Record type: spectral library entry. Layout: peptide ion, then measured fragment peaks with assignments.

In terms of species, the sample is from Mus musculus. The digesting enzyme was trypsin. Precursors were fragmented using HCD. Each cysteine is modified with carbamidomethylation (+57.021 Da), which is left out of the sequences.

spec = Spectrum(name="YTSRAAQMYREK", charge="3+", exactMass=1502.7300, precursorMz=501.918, Mz=[106.310, 108.520, 115.087, 118.637, 119.050, 129.102, 130.086, 135.080, 135.085, 136.076, 147.113, 168.697, 168.957, 178.091, 187.751, 192.102, 196.557, 199.115, 234.029, 237.123, 268.901, 342.572, 356.287, 422.270, 488.305, 493.546, 595.320, 606.792, 611.809, 620.316, 662.327, 670.841, 675.822, 726.359, 962.485, 996.490, 1016.640, 1148.796, 1510.061], abundance=[37, 29, 37, 33, 60, 80, 73, 70, 37, 999, 55, 34, 35, 37, 34, 152, 32, 30, 36, 39, 37, 36, 37, 38, 32, 37, 71, 141, 43, 63, 57, 253, 47, 47, 39, 44, 45, 40, 43], assignment=["", "", "", "", "", "y(1)-H2O+", "y(1)-NH3+", "", "", "Y immonium", "y(1)+", "", "", "", "", "", "", "", "", "a(2)+", "", "", "", "", "", "", "y(4)+", "", "y(10)-NH3++", "y(10)++", "y(11)-NH3++", "y(11)++", "", "y(5)+", "", "y(8)+", "", "", ""])
Confidence in the match: 0.99

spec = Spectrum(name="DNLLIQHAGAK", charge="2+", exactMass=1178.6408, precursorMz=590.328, Mz=[100.728, 102.239, 102.909, 109.231, 110.072, 117.199, 120.081, 123.270, 125.394, 129.102, 130.086, 134.525, 134.997, 135.002, 136.076, 147.113, 156.256, 166.507, 175.052, 209.103, 218.149, 218.163, 230.077, 257.695, 266.125, 276.442, 283.932, 286.277, 298.493, 337.163, 343.129, 343.161, 346.208, 354.915, 410.464, 483.266, 594.299, 724.407, 738.146, 828.141, 837.484, 913.259], abundance=[76, 78, 70, 77, 543, 67, 494, 70, 89, 444, 128, 80, 108, 117, 111, 146, 79, 65, 83, 102, 88, 75, 999, 80, 120, 71, 79, 76, 75, 83, 76, 403, 134, 78, 96, 116, 143, 351, 83, 97, 92, 89], assignment=["", "", "", "", "H immonium", "", "", "", "", "y(1)-H2O+", "y(1)-NH3+", "", "", "", "", "y(1)+", "", "", "", "internal-HA", "y(2)+", "", "b(2)+", "", "internal-QH", "", "", "", "", "internal-QHA", "", "b(3)+", "y(4)+", "", "", "y(5)+", "y(6)-NH3+", "y(7)+", "", "", "", ""])
Confidence in the match: 0.99

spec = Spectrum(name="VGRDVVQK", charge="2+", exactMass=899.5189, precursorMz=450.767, Mz=[101.071, 101.108, 102.055, 129.066, 129.102, 130.086, 135.122, 136.076, 147.113, 153.133, 157.097, 167.118, 185.165, 195.113, 213.123, 214.616, 222.124, 228.134, 239.150, 240.134, 241.118, 241.640, 250.153, 257.161, 258.145, 264.151, 275.171, 296.172, 299.687, 312.130, 313.198, 313.685, 322.198, 331.208, 339.202, 356.240, 374.240, 400.229, 411.199, 428.225, 442.253, 473.308, 482.272, 499.299, 510.267, 526.309, 527.294, 544.321, 598.367, 609.335, 610.369, 625.378, 626.362, 638.325, 643.388, 655.351, 726.425, 727.410, 754.420, 755.405, 771.447, 772.431, 784.431, 801.458], abundance=[256, 22, 39, 42, 682, 353, 22, 22, 356, 20, 37, 29, 19, 22, 38, 31, 42, 31, 97, 193, 28, 28, 141, 194, 372, 29, 67, 35, 370, 23, 64, 20, 35, 42, 22, 45, 26, 20, 69, 415, 128, 22, 42, 270, 57, 90, 683, 17, 678, 25, 34, 39, 999, 21, 142, 53, 222, 111, 379, 125, 57, 100, 65, 40], assignment=["Q immonium", "K immonium", "", "", "a(2)+", "y(1)-NH3+", "", "", "y(1)+", "", "b(2)+", "", "", "", "", "b(4)++", "", "internal-VQ", "", "", "", "", "", "y(2)-H2O+", "y(2)-NH3+", "b(5)++", "y(2)+", "b(3)-NH3+", "", "", "b(3)+", "b(6)++", "", "", "", "", "y(3)+", "a(4)+", "b(4)-NH3+", "b(4)+", "precursor-NH3++", "y(4)+", "", "a(5)+", "b(5)-NH3+", "", "b(5)+", "", "a(6)+", "b(6)-NH3+", "", "", "b(6)+", "", "", "", "y(6)-H2O+", "y(6)-NH3+", "b(7)+", "", "", "", "y(7)-NH3+", "y(7)+"])
Confidence in the match: 0.99

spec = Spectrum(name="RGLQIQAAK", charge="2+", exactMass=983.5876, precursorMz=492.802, Mz=[101.072, 110.072, 118.504, 125.331, 128.663, 129.103, 130.086, 135.116, 135.121, 136.076, 147.113, 149.127, 157.108, 171.465, 188.827, 196.847, 197.399, 218.150, 228.140, 242.150, 266.126, 285.830, 288.317, 289.188, 293.195, 318.771, 355.506, 364.205, 455.273, 540.362, 568.356, 585.384, 661.904, 668.419, 696.416, 739.456, 767.453, 810.494, 838.487], abundance=[300, 694, 73, 78, 74, 999, 598, 127, 113, 97, 543, 88, 103, 82, 90, 87, 80, 354, 174, 94, 107, 79, 88, 84, 108, 78, 86, 87, 780, 516, 408, 94, 89, 128, 565, 489, 355, 526, 113], assignment=["Q immonium", "", "", "", "", "y(1)-H2O+", "y(1)-NH3+", "", "", "", "y(1)+", "", "", "", "", "", "", "y(2)+", "b(4)++", "internal-LQ", "", "", "", "y(3)+", "", "", "", "", "b(4)+", "a(5)+", "b(5)+", "", "", "a(6)+", "b(6)+", "a(7)+", "b(7)+", "a(8)+", "b(8)+"])
Confidence in the match: 0.99